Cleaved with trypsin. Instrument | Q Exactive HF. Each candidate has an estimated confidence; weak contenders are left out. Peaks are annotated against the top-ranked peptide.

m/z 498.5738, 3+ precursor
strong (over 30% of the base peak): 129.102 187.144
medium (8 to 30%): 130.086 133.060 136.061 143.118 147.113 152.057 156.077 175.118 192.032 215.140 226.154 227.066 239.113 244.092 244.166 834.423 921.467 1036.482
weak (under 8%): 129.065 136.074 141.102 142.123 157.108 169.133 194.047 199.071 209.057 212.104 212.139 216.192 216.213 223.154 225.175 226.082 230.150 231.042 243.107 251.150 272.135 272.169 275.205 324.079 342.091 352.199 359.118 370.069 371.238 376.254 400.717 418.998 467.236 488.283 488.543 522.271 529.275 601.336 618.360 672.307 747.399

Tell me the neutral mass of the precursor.
1492.700 Da; that is (m/z − 1.00728) times 3.

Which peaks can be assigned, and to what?
147.113 = y1 | 275.205 = y2 | 376.254 = y3 | 618.360 = y5 | 747.399 = y6 | 834.423 = y7 | 921.467 = y8 | 1036.482 = y9 | 215.140 = b2 | 129.102 = y1-H2O | 130.086 = y1-NH3 | 601.336 = y5-NH3 | 187.144 = a2 | 359.118 = int(DQD)

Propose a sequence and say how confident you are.
1. TLDQDSSENQTKK	0.99